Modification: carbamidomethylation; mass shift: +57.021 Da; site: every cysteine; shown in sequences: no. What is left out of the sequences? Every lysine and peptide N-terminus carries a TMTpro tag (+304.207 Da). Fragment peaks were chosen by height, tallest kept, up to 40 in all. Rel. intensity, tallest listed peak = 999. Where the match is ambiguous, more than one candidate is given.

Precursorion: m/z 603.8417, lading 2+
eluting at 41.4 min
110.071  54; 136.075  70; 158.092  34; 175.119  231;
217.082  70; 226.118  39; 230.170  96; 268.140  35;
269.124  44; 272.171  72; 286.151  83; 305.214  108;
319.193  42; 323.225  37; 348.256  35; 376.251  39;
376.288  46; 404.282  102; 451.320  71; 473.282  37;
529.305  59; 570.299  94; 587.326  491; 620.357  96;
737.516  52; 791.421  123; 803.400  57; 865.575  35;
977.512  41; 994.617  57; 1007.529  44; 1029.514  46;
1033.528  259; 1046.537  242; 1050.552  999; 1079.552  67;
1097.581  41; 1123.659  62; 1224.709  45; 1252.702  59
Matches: {"VTDNGLQR": "99%"}
Formula: C44[13C]7H88N14[15N]2O17
Theoretical neutral mass: 1205.6689 Da
Error: -0.0 ppm
Share of listed intensity explained: 35%
Bonds covered: 5 of 7
Protein: Hexokinase-2 (Hk2, O08528)
Location: 97-104
Species: Mus musculus
Precursor neutral mass: 1205.669 Da
Order not fixed by the main ion series: T2-D3, L6-Q7
Explained peaks:
110.071  54 (unassigned); 136.075  70 (unassigned); 158.092  34 (y_1-NH3); 175.119  231 (y_1);
217.082  70 (unassigned); 226.118  39 (unassigned); 230.170  96 (unassigned); 268.140  35 (unassigned);
269.124  44 (unassigned); 272.171  72 (unassigned); 286.151  83 (y_2-NH3); 305.214  108 (intact tag);
319.193  42 (unassigned); 323.225  37 (unassigned); 348.256  35 (unassigned); 376.251  39 (unassigned);
376.288  46 (a_1); 404.282  102 (b_1); 451.320  71 (unassigned); 473.282  37 (y_4);
529.305  59 (unassigned); 570.299  94 (y_5-NH3); 587.326  491 (y_5); 620.357  96 (b_3);
737.516  52 (unassigned); 791.421  123 (b_5); 803.400  57 (y_7); 865.575  35 (unassigned);
977.512  41 (unassigned); 994.617  57 (unassigned); 1007.529  44 (unassigned); 1029.514  46 (unassigned);
1033.528  259 (unassigned); 1046.537  242 (unassigned); 1050.552  999 (unassigned); 1079.552  67 (unassigned);
1097.581  41 (unassigned); 1123.659  62 (unassigned); 1224.709  45 (unassigned); 1252.702  59 (unassigned)

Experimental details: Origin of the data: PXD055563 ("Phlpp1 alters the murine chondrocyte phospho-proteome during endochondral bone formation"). Sample from Mus musculus. Sample conditions: material: chondrocytes; extract: total protein (unenriched); fraction: 09. Enzyme: trypsin. Tandem mass spectra were obtained on Orbitrap Fusion Lumos.